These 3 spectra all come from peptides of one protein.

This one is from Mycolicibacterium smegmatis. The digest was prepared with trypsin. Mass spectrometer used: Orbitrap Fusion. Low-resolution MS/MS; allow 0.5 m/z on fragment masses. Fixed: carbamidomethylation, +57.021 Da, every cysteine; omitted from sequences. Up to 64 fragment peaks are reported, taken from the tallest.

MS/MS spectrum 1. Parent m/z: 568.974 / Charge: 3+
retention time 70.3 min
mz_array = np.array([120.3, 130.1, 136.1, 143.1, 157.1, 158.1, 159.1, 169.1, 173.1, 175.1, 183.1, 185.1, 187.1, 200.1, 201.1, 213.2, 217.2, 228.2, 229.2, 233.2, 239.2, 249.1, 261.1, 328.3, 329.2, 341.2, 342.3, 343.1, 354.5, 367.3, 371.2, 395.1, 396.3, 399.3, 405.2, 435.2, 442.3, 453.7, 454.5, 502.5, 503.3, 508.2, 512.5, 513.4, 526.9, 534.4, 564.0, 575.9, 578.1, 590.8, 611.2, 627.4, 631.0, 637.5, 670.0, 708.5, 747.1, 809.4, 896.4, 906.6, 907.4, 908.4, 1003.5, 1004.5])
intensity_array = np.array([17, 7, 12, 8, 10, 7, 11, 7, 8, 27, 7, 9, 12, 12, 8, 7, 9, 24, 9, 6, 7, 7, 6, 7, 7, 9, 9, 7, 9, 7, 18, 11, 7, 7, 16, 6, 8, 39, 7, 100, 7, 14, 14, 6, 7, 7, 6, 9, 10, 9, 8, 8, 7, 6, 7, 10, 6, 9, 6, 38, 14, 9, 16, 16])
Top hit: GGILDVFPPTAEHPVR (99%)
Explained peaks: {"120.3": "imm F", "157.1": "y1-H2O", "175.1": "y1", "200.1": "a3", "228.2": "b3", "341.2": "b4", "371.2": "y3", "405.2": "y7++", "453.7": "y8++", "502.5": "y9++", "508.2": "y4", "575.9": "y10++", "637.5": "y5", "708.5": "y6", "809.4": "y7", "896.4": "b9", "906.6": "y8", "907.4": "y8 isotope", "1003.5": "y9"}

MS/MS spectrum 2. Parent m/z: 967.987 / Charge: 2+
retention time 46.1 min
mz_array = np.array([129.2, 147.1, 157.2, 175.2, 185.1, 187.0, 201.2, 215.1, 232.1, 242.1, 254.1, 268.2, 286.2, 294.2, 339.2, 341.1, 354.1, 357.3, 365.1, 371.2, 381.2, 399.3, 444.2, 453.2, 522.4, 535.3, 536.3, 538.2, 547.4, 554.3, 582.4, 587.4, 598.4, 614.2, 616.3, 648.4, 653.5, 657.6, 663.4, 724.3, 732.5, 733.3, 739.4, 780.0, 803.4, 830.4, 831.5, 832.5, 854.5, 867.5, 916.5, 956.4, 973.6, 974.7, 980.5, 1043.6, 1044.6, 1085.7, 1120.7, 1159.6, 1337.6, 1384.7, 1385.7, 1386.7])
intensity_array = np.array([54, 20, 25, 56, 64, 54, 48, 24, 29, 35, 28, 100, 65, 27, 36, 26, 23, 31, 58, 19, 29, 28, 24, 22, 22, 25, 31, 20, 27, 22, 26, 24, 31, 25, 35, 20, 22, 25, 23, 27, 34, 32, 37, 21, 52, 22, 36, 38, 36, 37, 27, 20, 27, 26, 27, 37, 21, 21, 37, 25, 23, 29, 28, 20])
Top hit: LATIAQNNELGAGM[+15.9949]AVAM[+15.9949]K (99%)
Explained peaks: {"129.2": "y1-H2O", "147.1": "y1", "157.2": "a2", "185.1": "b2", "268.2": "b3-H2O", "286.2": "b3", "294.2": "y2", "365.1": "y3", "371.2": "a4", "381.2": "b4-H2O", "399.3": "b4", "535.3": "y5", "598.4": "b6", "739.4": "y7", "867.5": "y9", "980.5": "y10", "1337.6": "y13"}

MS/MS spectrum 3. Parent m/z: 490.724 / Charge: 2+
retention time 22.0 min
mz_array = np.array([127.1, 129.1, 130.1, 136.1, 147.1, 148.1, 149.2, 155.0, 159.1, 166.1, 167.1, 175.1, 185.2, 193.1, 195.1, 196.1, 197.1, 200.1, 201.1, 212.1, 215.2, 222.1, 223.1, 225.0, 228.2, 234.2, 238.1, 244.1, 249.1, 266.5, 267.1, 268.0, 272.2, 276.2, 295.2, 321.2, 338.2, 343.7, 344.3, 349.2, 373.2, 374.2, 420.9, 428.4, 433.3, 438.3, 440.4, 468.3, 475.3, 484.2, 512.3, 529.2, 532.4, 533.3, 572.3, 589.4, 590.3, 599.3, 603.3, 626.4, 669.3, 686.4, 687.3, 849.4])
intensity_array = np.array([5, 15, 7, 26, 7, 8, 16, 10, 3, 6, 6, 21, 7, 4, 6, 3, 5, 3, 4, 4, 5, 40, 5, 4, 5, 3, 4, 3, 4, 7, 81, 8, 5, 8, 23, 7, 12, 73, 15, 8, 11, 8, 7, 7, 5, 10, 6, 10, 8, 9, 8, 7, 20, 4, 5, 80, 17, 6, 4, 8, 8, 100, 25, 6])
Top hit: MYPGGHYR (99%)
Explained peaks: {"136.1": "imm Y", "175.1": "y1", "267.1": "a2", "295.2": "b2", "321.2": "y2-NH3", "338.2": "y2", "343.7": "y6++", "475.3": "y3", "532.4": "y4", "533.3": "y4 isotope", "572.3": "y5-NH3", "589.4": "y5", "590.3": "y5 isotope", "669.3": "y6-NH3", "686.4": "y6", "687.3": "y6 isotope", "849.4": "y7"}

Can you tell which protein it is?
Transcription-repair-coupling factor (mfd, A0R3C5).

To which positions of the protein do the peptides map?
GGILDVFPPTAEHPVR (192-207), LATIAQNNELGAGMAVAMK (972-990), MYPGGHYR (1148-1155).

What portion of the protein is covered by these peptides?
In residues: 43 of 1215, or 4%.